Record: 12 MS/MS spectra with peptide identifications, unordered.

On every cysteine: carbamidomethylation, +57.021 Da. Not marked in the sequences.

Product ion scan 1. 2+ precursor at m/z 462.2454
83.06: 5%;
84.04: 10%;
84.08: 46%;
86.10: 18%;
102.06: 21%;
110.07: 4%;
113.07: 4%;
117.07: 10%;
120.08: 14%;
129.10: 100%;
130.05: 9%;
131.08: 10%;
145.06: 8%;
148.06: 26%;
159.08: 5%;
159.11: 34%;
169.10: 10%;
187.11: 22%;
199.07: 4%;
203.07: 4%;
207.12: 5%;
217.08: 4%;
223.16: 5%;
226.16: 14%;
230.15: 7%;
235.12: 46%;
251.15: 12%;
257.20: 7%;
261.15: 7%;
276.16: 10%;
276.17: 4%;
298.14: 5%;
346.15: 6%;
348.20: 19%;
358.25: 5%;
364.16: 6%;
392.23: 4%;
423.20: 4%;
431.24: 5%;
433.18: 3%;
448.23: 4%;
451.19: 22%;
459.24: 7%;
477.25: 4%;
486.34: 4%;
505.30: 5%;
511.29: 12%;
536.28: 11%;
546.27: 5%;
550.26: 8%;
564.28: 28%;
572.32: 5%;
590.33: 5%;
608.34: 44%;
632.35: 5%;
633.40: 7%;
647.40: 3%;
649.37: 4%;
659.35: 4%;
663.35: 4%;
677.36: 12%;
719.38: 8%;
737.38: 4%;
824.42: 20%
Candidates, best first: {"VSEPHILE": "99%"}
Theoretical neutral mass: 922.4760 Da
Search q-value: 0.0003
Labelled peaks:
84.04 imm. E-18
86.10 imm. L/I
102.06 imm. E
110.07 imm. H
130.05 y1-18
148.06 y1
159.11 a2
169.10 b2-18
187.11 b2
261.15 y2
298.14 b3-18
346.15 int EPH-18
348.20 int PHI
364.16 int EPH
451.19 int SEPH
477.25 int EPHI
511.29 y4
550.26 b5
590.33 y5-18
608.34 y5
663.35 b6
719.38 y6-18
737.38 y6
824.42 y7

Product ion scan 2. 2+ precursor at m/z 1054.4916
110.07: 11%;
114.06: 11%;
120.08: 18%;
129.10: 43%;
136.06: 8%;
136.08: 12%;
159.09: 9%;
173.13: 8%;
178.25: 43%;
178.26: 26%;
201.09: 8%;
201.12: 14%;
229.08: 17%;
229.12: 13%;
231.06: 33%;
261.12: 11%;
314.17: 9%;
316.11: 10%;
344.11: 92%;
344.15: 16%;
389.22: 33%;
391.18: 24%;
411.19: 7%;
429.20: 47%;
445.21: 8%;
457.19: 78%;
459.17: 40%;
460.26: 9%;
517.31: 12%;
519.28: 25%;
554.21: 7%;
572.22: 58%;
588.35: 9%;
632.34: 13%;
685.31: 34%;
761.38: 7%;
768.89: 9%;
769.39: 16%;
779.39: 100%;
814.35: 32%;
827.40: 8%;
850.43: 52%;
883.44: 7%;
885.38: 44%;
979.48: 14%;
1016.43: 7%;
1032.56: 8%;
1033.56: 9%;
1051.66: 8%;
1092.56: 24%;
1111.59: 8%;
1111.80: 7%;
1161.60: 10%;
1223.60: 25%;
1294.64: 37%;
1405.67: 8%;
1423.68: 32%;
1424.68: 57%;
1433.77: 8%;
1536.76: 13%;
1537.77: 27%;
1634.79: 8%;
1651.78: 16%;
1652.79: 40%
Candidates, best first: {"(ac)-ADDIDIEAMLEAPYKKDE": "99%"}
Theoretical neutral mass: 2106.9667 Da
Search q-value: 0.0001
Labelled peaks:
114.06 b1
136.08 imm. Y
201.09 a2
201.12 int DI-28
229.08 b2
229.12 int DI
231.06 int DD
261.12 int PY
314.17 int IEA
316.11 a3
344.11 b3
344.15 int DDI
389.22 int PYK
391.18 y3
429.20 a4
445.21 int IEAM
457.19 b4
459.17 int DDID
460.26 int APYK
517.31 int PYKK
519.28 y4
554.21 b5-18
572.22 b5
632.34 int PYKKD
685.31 b6
761.38 y6-18
768.89 y13(2+)
769.39 y13(2+) isotope
779.39 y6
814.35 b7
850.43 y7
885.38 b8
979.48 y8
1016.43 b9
1092.56 y9
1223.60 y10
1294.64 y11
1405.67 y12-18
1423.68 y12
1536.76 y13
1651.78 y14

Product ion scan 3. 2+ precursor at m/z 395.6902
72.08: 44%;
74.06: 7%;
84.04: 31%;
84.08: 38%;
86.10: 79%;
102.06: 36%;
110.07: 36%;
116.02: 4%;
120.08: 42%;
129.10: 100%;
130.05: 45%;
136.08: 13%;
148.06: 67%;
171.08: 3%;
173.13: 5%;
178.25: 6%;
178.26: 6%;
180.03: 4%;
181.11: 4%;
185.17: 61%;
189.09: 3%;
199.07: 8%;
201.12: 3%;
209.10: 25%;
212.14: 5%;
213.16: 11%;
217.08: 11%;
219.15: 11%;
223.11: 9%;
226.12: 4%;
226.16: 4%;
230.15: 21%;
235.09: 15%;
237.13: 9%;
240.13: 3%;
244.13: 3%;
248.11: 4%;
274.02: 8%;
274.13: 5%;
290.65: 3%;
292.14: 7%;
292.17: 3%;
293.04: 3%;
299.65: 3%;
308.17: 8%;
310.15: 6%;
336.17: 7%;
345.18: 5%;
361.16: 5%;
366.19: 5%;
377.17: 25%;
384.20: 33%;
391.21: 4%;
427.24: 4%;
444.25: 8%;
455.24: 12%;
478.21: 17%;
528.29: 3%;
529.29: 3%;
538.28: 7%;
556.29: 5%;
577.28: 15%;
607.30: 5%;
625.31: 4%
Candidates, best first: {"FVHATSE": "98%"}
Theoretical neutral mass: 789.3657 Da
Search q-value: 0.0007
Labelled peaks:
72.08 imm. V
74.06 imm. T
84.04 imm. E-18
102.06 imm. E
110.07 imm. H
120.08 imm. F
130.05 y1-18
148.06 y1
217.08 y2-18
219.15 a2
235.09 y2
292.14 int HAT-18
308.17 int VHA
310.15 int HAT
366.19 b3-18
384.20 b3
427.24 a4
455.24 b4
528.29 a5
538.28 b5-18
556.29 b5
625.31 b6-18

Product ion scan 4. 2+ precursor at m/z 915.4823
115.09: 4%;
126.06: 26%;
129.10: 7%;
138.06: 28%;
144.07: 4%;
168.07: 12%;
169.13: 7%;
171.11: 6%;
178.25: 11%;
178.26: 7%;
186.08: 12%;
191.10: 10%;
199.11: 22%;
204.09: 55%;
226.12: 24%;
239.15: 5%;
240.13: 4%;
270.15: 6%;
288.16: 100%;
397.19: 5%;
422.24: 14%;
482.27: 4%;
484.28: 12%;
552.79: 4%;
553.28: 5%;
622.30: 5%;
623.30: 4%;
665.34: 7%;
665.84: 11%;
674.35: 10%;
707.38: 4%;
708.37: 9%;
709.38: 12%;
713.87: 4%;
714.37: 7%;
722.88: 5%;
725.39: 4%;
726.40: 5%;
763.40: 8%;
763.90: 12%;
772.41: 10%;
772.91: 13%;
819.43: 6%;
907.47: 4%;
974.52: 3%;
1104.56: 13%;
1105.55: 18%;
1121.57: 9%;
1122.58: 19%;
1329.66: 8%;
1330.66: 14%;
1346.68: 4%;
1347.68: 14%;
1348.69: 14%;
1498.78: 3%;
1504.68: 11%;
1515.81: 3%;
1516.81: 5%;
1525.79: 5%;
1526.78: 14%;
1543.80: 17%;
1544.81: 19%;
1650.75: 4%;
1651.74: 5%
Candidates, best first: {"QKGGKPEPPAMPQPVPTA": "90%"}
Theoretical neutral mass: 1828.9506 Da
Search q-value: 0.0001
Labelled peaks:
191.10 y2
239.15 b2-18
240.13 b2-17
270.15 y3-18
288.16 y3
397.19 int PPAM
422.24 int PQPV
482.27 b5-17
484.28 y5
552.79 b11-17(2+)
622.30 int PPAMPQ
665.34 b13-17(2+)
665.84 b13-17(2+) isotope
707.38 b7-18
708.37 b7-17
709.38 y7
713.87 b14-17(2+)
714.37 b14-17(2+) isotope
725.39 b7
763.40 b15-17(2+)
763.90 b15-17(2+) isotope
1104.56 b11-17
1105.55 y11
1121.57 b11
1329.66 b13-17
1346.68 b13
1498.78 y15-18
1516.81 y15
1525.79 b15-17

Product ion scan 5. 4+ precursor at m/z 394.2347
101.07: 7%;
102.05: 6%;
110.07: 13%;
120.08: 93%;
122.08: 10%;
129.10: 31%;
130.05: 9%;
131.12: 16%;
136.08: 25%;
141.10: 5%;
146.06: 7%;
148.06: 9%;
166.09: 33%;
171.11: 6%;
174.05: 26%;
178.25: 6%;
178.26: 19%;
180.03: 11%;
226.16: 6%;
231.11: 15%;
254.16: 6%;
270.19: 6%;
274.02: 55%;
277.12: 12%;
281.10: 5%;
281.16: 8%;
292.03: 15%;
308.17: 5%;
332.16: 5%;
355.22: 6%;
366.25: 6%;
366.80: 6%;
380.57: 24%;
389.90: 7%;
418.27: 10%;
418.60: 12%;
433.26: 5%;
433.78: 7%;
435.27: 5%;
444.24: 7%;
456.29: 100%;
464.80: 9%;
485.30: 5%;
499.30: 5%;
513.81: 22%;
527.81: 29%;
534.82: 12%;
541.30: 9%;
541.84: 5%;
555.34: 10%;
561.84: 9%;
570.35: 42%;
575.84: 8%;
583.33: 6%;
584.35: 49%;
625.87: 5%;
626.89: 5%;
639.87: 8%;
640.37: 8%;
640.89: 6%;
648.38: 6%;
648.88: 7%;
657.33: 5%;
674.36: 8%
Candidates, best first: {"LGGDKKRKGQVIQF": "90%"}
Theoretical neutral mass: 1572.9100 Da
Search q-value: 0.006
Labelled peaks:
101.07 imm. Q
120.08 imm. F
166.09 y1
171.11 b2
277.12 y2-17
389.90 b11(3+)
534.82 b10(2+)
575.84 b11-17(2+)
584.35 b11(2+)
640.89 b12(2+)

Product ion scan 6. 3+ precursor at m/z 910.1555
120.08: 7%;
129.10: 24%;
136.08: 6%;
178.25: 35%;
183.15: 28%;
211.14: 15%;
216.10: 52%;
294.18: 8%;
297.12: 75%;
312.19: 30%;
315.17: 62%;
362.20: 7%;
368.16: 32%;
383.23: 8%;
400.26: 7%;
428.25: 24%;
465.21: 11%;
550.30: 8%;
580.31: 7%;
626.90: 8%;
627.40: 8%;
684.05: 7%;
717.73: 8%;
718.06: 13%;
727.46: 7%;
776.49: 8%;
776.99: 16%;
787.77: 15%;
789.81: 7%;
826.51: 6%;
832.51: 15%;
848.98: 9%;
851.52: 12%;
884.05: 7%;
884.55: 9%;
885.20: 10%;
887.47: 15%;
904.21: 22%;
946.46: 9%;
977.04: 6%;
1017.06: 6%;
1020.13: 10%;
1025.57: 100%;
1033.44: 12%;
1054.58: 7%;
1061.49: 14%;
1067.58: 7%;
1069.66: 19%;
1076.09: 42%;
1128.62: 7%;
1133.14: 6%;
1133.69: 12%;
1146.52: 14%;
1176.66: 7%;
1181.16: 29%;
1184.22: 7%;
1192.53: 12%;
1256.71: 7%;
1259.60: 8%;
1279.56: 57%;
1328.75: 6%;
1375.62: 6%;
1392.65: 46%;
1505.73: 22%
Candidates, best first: {"(pyro)-QGQAPITPQQGQALAKQIHAVRYLE": "90%"}
Theoretical neutral mass: 2727.4456 Da
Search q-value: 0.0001
Labelled peaks:
136.08 imm. Y
294.18 int PIT-18
297.12 b3
312.19 int PIT
368.16 b4
383.23 int APIT
465.21 b5
580.31 y4
848.98 y15(2+)
887.47 y7
977.04 y17(2+)
1017.06 y18-17(2+)
1067.58 y19-17(2+)
1076.09 y19(2+)
1128.62 y9
1181.16 y21(2+)
1256.71 y10

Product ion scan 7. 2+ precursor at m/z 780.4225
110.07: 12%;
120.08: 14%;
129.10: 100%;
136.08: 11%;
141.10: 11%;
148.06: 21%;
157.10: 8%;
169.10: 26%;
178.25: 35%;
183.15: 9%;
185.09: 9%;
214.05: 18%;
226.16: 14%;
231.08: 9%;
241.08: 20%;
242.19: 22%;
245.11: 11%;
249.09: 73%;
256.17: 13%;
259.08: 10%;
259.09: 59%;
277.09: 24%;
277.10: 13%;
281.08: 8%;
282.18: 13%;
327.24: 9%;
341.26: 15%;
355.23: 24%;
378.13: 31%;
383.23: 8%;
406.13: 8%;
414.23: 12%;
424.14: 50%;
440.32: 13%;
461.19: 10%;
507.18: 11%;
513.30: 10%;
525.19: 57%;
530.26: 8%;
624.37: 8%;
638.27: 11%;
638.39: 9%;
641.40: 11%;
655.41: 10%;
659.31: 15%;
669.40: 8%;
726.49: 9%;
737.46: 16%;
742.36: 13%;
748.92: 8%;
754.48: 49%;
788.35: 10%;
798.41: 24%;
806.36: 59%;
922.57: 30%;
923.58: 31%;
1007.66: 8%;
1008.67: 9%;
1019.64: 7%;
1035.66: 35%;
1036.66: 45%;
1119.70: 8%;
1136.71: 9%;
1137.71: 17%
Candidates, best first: {"IKVVSNLPAITM(ox)EE": "99%"}
Theoretical neutral mass: 1558.8276 Da
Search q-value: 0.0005
Labelled peaks:
141.10 int PA-28
148.06 y1
169.10 int PA
231.08 int TM(ox)-18
242.19 b2
249.09 int TM(ox)
259.08 int M(ox)E-18
259.09 y2-18
277.09 int M(ox)E
277.10 y2
282.18 int LPA
327.24 int KVV
341.26 b3
378.13 int TM(ox)E
383.23 int PAIT
406.13 y3-18
414.23 int VSNL
424.14 y3
440.32 b4
461.19 y4-64
507.18 y4-18
525.19 y4
530.26 int PAITM(ox)
624.37 b6-17
638.27 y5
641.40 b6
659.31 int PAITM(ox)E
726.49 a7
737.46 b7-17
742.36 y7-64
754.48 b7
788.35 y7-18
806.36 y7
922.57 b9
923.58 b9 isotope
1007.66 a10
1008.67 a10 isotope
1035.66 b10
1036.66 b10 isotope
1136.71 b11

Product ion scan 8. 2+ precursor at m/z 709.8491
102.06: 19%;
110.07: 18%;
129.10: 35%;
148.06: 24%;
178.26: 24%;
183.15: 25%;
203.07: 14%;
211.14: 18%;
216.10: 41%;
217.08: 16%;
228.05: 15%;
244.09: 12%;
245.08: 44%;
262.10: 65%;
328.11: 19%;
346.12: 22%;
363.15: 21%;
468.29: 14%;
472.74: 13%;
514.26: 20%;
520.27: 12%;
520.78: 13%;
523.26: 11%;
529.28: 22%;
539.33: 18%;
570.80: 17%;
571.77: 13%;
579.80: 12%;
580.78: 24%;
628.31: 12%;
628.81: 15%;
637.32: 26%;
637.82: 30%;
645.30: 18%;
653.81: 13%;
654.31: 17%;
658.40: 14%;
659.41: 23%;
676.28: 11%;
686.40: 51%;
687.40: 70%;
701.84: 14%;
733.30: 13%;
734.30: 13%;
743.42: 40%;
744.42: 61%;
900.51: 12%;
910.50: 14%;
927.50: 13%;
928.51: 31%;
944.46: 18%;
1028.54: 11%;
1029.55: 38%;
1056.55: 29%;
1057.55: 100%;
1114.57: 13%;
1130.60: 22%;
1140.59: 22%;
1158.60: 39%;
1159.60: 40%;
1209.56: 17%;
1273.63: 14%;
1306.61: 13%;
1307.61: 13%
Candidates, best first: {"LPTRAFGPSETNE": "99%"}
Theoretical neutral mass: 1417.6838 Da
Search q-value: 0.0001
Labelled peaks:
102.06 imm. E
148.06 y1
183.15 a2
211.14 b2
244.09 y2-18
245.08 y2-17
262.10 y2
346.12 y3-17
363.15 y3
468.29 b4
539.33 b5
658.40 a6
676.28 y6
686.40 b6
733.30 y7
743.42 b7
927.50 b9
1056.55 b10

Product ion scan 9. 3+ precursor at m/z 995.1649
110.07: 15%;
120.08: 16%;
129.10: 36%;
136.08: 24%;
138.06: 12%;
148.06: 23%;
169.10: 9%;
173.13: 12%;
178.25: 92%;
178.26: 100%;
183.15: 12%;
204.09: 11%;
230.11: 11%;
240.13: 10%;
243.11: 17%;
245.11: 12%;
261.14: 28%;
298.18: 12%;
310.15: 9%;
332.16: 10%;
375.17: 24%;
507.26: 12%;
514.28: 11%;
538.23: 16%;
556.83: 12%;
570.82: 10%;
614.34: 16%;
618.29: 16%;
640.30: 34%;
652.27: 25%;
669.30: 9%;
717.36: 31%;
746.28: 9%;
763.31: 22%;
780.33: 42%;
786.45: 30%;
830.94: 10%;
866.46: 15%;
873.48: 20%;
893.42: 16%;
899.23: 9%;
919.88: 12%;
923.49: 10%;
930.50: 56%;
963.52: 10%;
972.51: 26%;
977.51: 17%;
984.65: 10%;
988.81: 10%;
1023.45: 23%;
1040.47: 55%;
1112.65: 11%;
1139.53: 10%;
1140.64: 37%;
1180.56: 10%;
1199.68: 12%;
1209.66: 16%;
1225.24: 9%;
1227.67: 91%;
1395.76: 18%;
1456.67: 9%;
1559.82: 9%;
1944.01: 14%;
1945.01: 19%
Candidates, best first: {"LQRTSSISGPLSPAYTGQVPYNYNQLE": "90%"}
Theoretical neutral mass: 2982.4723 Da
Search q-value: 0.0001
Labelled peaks:
136.08 imm. Y
148.06 y1
261.14 y2
298.18 int PLS
332.16 int PAY
375.17 int PYN
514.28 b10(2+)
538.23 int PYNY
570.82 b11(2+)
614.34 b12(2+)
618.29 int PAYTGQ
652.27 int PYNYN
780.33 int PYNYNQ
786.45 b7
873.48 b8
930.50 b9
963.52 b19-18(2+)
972.51 b19(2+)
1023.45 y8-17
1040.47 y8
1112.65 a11
1139.53 y9
1140.64 b11
1199.68 a12
1209.66 b12-18
1227.67 b12
1395.76 b14
1944.01 b19
1945.01 b19 isotope

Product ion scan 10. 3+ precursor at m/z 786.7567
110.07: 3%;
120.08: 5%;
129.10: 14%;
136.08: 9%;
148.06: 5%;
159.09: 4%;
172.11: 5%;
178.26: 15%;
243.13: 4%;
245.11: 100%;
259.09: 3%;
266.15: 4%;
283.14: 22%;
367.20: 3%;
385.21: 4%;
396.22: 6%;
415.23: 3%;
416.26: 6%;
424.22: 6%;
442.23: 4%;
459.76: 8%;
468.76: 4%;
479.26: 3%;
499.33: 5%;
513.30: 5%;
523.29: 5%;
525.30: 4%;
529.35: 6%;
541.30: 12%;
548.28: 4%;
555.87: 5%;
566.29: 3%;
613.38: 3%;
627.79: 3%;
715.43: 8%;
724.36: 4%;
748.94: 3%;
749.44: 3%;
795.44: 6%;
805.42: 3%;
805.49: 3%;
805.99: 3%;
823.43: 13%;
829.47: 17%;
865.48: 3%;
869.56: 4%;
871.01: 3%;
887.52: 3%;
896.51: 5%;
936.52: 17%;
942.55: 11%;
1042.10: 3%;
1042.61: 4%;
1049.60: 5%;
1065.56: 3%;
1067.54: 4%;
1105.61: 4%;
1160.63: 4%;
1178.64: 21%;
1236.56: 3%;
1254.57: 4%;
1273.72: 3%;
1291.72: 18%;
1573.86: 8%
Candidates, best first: {"LPGQPVATTALELPGQPSVTGVPE": "90%"}
Theoretical neutral mass: 2357.2478 Da
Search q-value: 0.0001
Labelled peaks:
148.06 y1
243.13 int LE
245.11 y2
283.14 int PGQ
385.21 int PSVT
396.22 b4
442.23 int PSVTG
479.26 int PGQPV
541.30 int PVATTA
566.29 int PGQPSV
865.48 b9
936.52 b10
1049.60 b11
1067.54 y11
1160.63 b12-18
1178.64 b12
1273.72 b13-18
1291.72 b13
1573.86 b16

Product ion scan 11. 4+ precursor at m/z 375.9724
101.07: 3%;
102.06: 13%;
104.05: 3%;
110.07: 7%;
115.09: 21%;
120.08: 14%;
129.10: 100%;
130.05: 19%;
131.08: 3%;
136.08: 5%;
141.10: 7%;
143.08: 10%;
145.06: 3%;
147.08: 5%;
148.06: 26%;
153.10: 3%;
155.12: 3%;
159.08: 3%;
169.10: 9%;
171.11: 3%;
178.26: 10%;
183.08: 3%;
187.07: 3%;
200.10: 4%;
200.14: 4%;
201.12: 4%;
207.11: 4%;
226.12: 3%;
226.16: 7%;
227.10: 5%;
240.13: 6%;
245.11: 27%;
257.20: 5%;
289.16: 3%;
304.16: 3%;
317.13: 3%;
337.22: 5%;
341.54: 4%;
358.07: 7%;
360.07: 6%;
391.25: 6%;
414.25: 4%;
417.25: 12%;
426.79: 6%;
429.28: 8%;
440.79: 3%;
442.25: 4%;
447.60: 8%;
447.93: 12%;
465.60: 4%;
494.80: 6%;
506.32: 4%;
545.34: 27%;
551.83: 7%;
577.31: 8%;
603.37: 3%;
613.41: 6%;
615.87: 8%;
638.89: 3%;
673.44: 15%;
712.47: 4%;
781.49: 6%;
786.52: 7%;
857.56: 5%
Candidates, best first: {"AAQKNMALKKIRE": "99%"}
Theoretical neutral mass: 1499.8606 Da
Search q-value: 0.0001
Labelled peaks:
101.07 imm. Q
102.06 imm. E
104.05 imm. M
115.09 a2
130.05 y1-18
143.08 b2
148.06 y1
304.16 y2
317.13 int NMA
337.22 y5(2+)
417.25 y3
429.28 y7(2+)
494.80 y8(2+)
545.34 y4
551.83 y9(2+)
615.87 y10(2+)
673.44 y5
786.52 y6
857.56 y7

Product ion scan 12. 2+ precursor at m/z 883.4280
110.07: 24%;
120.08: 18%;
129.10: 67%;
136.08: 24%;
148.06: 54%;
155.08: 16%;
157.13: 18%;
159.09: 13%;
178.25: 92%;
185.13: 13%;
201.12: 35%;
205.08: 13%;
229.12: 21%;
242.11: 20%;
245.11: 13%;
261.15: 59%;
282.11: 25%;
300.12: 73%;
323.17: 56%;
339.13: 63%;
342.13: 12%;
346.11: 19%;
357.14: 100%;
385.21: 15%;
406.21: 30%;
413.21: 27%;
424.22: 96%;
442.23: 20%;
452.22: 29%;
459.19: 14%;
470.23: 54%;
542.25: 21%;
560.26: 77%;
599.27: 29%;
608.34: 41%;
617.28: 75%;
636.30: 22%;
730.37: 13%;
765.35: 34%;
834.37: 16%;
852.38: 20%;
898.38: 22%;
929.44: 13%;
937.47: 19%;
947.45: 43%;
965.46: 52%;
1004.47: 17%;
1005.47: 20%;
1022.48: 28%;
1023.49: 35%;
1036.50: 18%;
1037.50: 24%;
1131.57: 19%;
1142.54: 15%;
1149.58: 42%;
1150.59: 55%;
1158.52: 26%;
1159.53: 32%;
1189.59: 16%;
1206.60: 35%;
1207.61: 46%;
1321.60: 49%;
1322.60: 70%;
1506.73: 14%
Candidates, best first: {"ALPPQTPDESLGPSDLE": "90%"}
Theoretical neutral mass: 1764.8418 Da
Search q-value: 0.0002
Labelled peaks:
148.06 y1
157.13 a2
185.13 b2
242.11 int GPS
261.15 y2
282.11 int PSD-18
300.12 int PSD
323.17 int PPQ
342.13 int PDE
357.14 int GPSD
413.21 int PSDL
424.22 int PPQT
542.25 y5-18
560.26 y5
599.27 y6-18
608.34 b6
617.28 y6
636.30 int PPQTPD
730.37 y7
1036.50 b10
1131.57 b11-18
1149.58 b11
1150.59 b11 isotope
1158.52 y11
1159.53 y11 isotope
1189.59 b12-17
1206.60 b12
1207.61 b12 isotope

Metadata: This one is from Homo sapiens. Conditions of this sample: material: cell lysate affinity pull-down; extract: anti-HA pull-down. The protein sample was treated with Glu-C for digestion. The fragmentation method was HCD, and the measurements were made on Orbitrap Fusion Lumos.